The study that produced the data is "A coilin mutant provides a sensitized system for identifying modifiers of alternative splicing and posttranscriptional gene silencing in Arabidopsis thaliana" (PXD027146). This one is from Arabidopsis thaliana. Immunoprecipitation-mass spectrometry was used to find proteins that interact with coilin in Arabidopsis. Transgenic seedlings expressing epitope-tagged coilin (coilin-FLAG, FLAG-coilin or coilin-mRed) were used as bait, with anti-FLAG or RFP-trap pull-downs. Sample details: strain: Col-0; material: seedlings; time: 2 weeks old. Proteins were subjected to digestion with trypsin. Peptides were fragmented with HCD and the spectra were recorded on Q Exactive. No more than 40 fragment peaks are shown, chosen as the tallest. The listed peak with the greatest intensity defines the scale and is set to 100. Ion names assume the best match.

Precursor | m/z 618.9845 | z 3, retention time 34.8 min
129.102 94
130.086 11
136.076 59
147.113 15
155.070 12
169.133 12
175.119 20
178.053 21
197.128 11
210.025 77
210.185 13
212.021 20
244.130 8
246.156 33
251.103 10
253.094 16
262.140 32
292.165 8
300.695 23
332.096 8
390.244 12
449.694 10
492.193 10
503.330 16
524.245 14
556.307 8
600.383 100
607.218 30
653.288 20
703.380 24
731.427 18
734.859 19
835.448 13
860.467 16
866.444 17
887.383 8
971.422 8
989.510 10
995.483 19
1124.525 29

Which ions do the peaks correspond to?
- y1, 175.119
- y3, 390.244
- y4, 503.330
- y5, 600.383
- y5 2+, 300.695
- y6, 731.427
- y7, 860.467
- y8, 989.510
- b5, 556.307
- b6, 703.380
- b7, 866.444
- b8, 995.483
- b9, 1124.525
- imm. Y, 136.076

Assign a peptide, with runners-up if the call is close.
KGLQEFYEEMPISKR (99%)

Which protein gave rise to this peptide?
Alpha-amylase 3, chloroplastic (AMY3, Q94A41), residues 257 to 271; the same sequence is also encoded elsewhere (other genes: 1).

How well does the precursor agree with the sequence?
A theoretical m/z of 618.9855 puts the error at -1.6 ppm.